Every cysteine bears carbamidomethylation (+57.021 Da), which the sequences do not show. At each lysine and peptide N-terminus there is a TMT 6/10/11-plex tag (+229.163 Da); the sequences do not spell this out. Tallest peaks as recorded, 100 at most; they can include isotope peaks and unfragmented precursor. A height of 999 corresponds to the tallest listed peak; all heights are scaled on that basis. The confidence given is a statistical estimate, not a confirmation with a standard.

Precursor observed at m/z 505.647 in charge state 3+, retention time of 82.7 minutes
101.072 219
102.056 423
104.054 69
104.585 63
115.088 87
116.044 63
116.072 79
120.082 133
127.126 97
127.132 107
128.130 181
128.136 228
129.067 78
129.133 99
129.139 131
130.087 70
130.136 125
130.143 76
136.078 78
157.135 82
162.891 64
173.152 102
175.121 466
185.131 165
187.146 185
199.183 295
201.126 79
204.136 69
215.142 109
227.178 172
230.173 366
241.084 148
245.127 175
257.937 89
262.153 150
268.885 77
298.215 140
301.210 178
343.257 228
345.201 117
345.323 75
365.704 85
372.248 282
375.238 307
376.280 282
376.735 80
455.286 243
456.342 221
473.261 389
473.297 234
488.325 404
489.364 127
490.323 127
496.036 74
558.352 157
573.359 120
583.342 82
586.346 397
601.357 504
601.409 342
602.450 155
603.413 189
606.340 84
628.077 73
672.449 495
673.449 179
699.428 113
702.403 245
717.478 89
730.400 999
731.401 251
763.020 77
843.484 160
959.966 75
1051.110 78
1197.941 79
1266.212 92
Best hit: AATQELALLISR
Chance of being right: 99%
Matched intensity: 64%
Bond coverage: 11 of 11
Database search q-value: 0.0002
Observed mass: 1513.919 Da
Marked peaks: 175.121 [y1] | 262.153 [y2] | 375.238 [y3] | 488.325 [y4] | 601.409 [y5] | 672.449 [y6] | 301.210 [b1] | 372.248 [b2] | 473.297 [b3] | 601.357 [b4] | 730.400 [b5] | 843.484 [b6] | 245.127 [y2-NH3] | 455.286 [b3-H2O] | 583.342 [b4-H2O] | 573.359 [a4] | 702.403 [a5] | 157.135 [LA-CO internal] | 185.131 [LA internal] | 199.183 [LL-CO internal] | 201.126 [IS internal] | 227.178 [LL internal] | 298.215 [LAL internal] | 101.072 [imm Q] | 102.056 [imm E] | 230.173 [tag ion] | 127.126 [reporter ion] | 127.132 [reporter ion] | 128.130 [reporter ion] | 128.136 [reporter ion] | 129.133 [reporter ion] | 129.139 [reporter ion] | 130.136 [reporter ion] | 130.143 [reporter ion] | 673.449 [y6 M+1] | 731.401 [b5 M+1]

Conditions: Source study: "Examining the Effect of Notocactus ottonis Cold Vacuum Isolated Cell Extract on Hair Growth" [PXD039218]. The sample: organism: Mus musculus; material: skin; treatment: vehicle (propylene glycol, ethanol, water); time: 1 week; fraction: 4. The proteins had been digested by trypsin. Recorded with HCD fragmentation (instrument: Q Exactive).